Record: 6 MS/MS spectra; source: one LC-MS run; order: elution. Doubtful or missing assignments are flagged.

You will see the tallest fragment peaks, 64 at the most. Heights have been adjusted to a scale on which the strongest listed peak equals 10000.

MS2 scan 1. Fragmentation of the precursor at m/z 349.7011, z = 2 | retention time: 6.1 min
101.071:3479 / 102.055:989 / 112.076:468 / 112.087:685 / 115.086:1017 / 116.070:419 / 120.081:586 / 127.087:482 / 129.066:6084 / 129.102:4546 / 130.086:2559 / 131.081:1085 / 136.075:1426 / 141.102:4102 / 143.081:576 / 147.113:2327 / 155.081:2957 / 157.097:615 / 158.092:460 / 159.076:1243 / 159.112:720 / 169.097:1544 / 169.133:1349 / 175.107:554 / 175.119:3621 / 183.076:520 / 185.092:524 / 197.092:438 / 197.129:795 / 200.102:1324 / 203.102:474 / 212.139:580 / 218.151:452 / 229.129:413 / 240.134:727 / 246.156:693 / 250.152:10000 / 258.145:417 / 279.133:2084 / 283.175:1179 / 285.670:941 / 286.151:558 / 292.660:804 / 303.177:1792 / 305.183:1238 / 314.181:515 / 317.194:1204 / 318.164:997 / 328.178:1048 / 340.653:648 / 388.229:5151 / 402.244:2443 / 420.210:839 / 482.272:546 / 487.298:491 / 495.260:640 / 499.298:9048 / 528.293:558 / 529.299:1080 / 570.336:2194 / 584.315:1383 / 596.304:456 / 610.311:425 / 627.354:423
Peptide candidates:
* GAAPVQR: more likely than not
Fragment assignments:
101.071:3479 a2 / 102.055:989 unassigned / 112.076:468 unassigned / 112.087:685 immonium R-17 / 115.086:1017 internal AA-28 / 116.070:419 unassigned / 120.081:586 unassigned / 127.087:482 unassigned / 129.066:6084 b2 / 129.102:4546 unassigned / 130.086:2559 unassigned / 131.081:1085 unassigned / 136.075:1426 unassigned / 141.102:4102 internal AP-28 / 143.081:576 internal AA / 147.113:2327 unassigned / 155.081:2957 unassigned / 157.097:615 unassigned / 158.092:460 y1-17 / 159.076:1243 unassigned / 159.112:720 unassigned / 169.097:1544 internal AP / 169.133:1349 internal PV-28 / 175.107:554 unassigned / 175.119:3621 y1 / 183.076:520 unassigned / 185.092:524 unassigned / 197.092:438 unassigned / 197.129:795 internal PV / 200.102:1324 b3 / 203.102:474 unassigned / 212.139:580 unassigned / 218.151:452 unassigned / 229.129:413 unassigned / 240.134:727 internal AAP / 246.156:693 unassigned / 250.152:10000 y4^2 / 258.145:417 unassigned / 279.133:2084 unassigned / 283.175:1179 unassigned / 285.670:941 y5^2 / 286.151:558 y2-17 / 292.660:804 unassigned / 303.177:1792 y2 / 305.183:1238 unassigned / 314.181:515 unassigned / 317.194:1204 unassigned / 318.164:997 unassigned / 328.178:1048 unassigned / 340.653:648 unassigned / 388.229:5151 unassigned / 402.244:2443 y3 / 420.210:839 unassigned / 482.272:546 y4-17 / 487.298:491 unassigned / 495.260:640 unassigned / 499.298:9048 y4 / 528.293:558 unassigned / 529.299:1080 unassigned / 570.336:2194 y5 / 584.315:1383 unassigned / 596.304:456 unassigned / 610.311:425 unassigned / 627.354:423 unassigned

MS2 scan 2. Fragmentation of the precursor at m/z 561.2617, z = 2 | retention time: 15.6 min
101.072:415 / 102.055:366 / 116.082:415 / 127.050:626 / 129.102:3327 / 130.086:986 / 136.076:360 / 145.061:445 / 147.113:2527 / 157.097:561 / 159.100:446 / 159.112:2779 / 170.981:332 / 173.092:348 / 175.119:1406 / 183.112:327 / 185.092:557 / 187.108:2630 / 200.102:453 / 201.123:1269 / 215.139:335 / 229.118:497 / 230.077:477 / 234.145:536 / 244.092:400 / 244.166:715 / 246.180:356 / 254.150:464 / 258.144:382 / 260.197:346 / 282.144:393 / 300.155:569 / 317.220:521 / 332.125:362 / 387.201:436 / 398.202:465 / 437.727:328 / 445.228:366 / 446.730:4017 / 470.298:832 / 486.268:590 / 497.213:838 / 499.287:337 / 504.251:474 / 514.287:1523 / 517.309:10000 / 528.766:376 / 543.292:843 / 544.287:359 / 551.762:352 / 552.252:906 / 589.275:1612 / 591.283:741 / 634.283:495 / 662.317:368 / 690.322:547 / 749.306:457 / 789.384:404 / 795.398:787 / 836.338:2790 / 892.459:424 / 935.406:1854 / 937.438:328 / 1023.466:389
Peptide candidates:
* SVVSDSNEER: more likely than not
Fragment assignments:
101.072:415 unassigned / 102.055:366 immonium E / 116.082:415 unassigned / 127.050:626 unassigned / 129.102:3327 unassigned / 130.086:986 unassigned / 136.076:360 unassigned / 145.061:445 unassigned / 147.113:2527 unassigned / 157.097:561 unassigned / 159.100:446 unassigned / 159.112:2779 a2 / 170.981:332 unassigned / 173.092:348 unassigned / 175.119:1406 y1 / 183.112:327 unassigned / 185.092:557 unassigned / 187.108:2630 b2 / 200.102:453 unassigned / 201.123:1269 unassigned / 215.139:335 unassigned / 229.118:497 unassigned / 230.077:477 unassigned / 234.145:536 unassigned / 244.092:400 unassigned / 244.166:715 unassigned / 246.180:356 unassigned / 254.150:464 unassigned / 258.144:382 unassigned / 260.197:346 unassigned / 282.144:393 unassigned / 300.155:569 unassigned / 317.220:521 unassigned / 332.125:362 unassigned / 387.201:436 unassigned / 398.202:465 unassigned / 437.727:328 unassigned / 445.228:366 unassigned / 446.730:4017 unassigned / 470.298:832 unassigned / 486.268:590 unassigned / 497.213:838 unassigned / 499.287:337 unassigned / 504.251:474 unassigned / 514.287:1523 unassigned / 517.309:10000 unassigned / 528.766:376 unassigned / 543.292:843 unassigned / 544.287:359 unassigned / 551.762:352 unassigned / 552.252:906 precursor-18^2 / 589.275:1612 unassigned / 591.283:741 unassigned / 634.283:495 y5 / 662.317:368 unassigned / 690.322:547 unassigned / 749.306:457 y6 / 789.384:404 unassigned / 795.398:787 unassigned / 836.338:2790 y7 / 892.459:424 unassigned / 935.406:1854 y8 / 937.438:328 unassigned / 1023.466:389 unassigned

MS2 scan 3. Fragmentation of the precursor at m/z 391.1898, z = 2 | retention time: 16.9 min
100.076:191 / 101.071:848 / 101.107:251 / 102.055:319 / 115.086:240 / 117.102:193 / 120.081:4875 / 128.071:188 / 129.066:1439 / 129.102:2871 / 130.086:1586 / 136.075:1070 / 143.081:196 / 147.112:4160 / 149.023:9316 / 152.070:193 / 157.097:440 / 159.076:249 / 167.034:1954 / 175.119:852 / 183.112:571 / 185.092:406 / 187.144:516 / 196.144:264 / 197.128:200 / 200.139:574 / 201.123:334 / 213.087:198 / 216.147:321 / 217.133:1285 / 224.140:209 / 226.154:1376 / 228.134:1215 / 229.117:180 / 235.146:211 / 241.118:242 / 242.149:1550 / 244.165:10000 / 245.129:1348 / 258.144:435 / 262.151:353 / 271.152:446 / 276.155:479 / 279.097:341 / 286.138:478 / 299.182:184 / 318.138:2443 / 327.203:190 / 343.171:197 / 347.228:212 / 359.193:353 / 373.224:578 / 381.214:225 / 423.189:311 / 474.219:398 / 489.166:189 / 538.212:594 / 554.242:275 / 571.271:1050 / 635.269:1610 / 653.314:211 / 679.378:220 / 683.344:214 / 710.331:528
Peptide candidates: unknown

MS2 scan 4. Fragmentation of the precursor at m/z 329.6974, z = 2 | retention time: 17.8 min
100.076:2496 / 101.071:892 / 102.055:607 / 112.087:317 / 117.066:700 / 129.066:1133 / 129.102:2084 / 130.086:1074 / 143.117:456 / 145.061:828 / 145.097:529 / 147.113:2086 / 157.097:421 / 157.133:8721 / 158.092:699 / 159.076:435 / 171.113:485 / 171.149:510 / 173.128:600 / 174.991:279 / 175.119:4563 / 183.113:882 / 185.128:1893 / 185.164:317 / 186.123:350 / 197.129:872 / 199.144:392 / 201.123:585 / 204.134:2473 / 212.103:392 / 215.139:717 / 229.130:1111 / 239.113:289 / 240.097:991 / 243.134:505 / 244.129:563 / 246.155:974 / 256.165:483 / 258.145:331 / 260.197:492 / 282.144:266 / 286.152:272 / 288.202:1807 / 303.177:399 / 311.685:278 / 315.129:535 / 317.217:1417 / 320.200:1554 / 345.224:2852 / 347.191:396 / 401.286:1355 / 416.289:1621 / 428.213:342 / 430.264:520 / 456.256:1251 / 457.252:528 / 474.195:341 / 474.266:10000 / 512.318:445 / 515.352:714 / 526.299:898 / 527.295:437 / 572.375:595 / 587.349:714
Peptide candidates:
* ALGVNGK: about even
Fragment assignments:
100.076:2496 unassigned / 101.071:892 unassigned / 102.055:607 unassigned / 112.087:317 unassigned / 117.066:700 unassigned / 129.066:1133 unassigned / 129.102:2084 y1-18 / 130.086:1074 y1-17 / 143.117:456 unassigned / 145.061:828 unassigned / 145.097:529 unassigned / 147.113:2086 y1 / 157.097:421 unassigned / 157.133:8721 a2 / 158.092:699 unassigned / 159.076:435 unassigned / 171.113:485 unassigned / 171.149:510 unassigned / 173.128:600 unassigned / 174.991:279 unassigned / 175.119:4563 unassigned / 183.113:882 unassigned / 185.128:1893 b2 / 185.164:317 unassigned / 186.123:350 y2-18 / 197.129:872 unassigned / 199.144:392 unassigned / 201.123:585 unassigned / 204.134:2473 y2 / 212.103:392 unassigned / 215.139:717 unassigned / 229.130:1111 unassigned / 239.113:289 unassigned / 240.097:991 unassigned / 243.134:505 unassigned / 244.129:563 unassigned / 246.155:974 unassigned / 256.165:483 unassigned / 258.145:331 unassigned / 260.197:492 unassigned / 282.144:266 unassigned / 286.152:272 unassigned / 288.202:1807 unassigned / 303.177:399 unassigned / 311.685:278 unassigned / 315.129:535 unassigned / 317.217:1417 unassigned / 320.200:1554 unassigned / 345.224:2852 unassigned / 347.191:396 unassigned / 401.286:1355 unassigned / 416.289:1621 unassigned / 428.213:342 unassigned / 430.264:520 unassigned / 456.256:1251 unassigned / 457.252:528 unassigned / 474.195:341 unassigned / 474.266:10000 y5 / 512.318:445 unassigned / 515.352:714 unassigned / 526.299:898 unassigned / 527.295:437 unassigned / 572.375:595 unassigned / 587.349:714 y6

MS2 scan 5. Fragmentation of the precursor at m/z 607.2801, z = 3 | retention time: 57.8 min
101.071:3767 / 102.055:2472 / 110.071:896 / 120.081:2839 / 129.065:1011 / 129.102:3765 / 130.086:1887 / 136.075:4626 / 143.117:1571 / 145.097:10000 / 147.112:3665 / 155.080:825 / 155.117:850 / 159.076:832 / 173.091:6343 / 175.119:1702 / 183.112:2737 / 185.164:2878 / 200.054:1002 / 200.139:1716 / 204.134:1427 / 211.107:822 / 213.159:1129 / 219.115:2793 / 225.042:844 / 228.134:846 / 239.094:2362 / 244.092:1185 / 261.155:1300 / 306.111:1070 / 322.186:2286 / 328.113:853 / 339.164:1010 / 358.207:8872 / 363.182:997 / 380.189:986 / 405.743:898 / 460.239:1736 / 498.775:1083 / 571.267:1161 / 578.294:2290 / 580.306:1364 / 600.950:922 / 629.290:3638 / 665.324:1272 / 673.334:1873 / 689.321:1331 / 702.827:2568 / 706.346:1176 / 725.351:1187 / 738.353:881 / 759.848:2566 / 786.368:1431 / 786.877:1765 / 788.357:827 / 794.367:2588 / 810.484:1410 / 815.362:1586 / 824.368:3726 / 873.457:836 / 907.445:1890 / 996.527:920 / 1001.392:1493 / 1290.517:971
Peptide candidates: unidentified

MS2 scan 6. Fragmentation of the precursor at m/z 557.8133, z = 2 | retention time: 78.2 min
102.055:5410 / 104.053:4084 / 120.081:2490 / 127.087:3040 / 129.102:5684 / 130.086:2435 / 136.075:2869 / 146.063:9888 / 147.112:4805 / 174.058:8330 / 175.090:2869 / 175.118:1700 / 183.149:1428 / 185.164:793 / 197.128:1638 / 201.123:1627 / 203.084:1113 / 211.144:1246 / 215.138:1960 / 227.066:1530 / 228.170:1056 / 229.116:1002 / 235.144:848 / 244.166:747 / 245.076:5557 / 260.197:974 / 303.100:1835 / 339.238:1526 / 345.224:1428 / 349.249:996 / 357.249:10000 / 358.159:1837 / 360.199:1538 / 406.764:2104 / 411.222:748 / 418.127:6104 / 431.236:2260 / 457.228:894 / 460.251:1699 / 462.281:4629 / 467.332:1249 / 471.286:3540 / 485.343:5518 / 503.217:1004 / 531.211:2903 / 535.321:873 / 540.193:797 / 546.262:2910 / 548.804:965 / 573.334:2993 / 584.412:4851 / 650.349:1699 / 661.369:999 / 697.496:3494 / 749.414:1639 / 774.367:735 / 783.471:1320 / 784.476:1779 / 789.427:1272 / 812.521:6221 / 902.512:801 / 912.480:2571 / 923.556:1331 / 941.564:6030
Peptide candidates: no peptide assigned

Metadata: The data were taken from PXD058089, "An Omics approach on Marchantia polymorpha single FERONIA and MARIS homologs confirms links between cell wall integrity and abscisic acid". The sample was obtained from Marchantia polymorpha. Conditions of this sample: run type: fraction series; material: thallus with rhizoids; pooled conditions: Tak-1, Tak-2, Mpfer-1, Mpmri-1; extract: strong cation exchange fractionation; fraction: SCX fraction 5. The peptides come from proteins digested with trypsin. Instrument: Q Exactive Plus, HCD.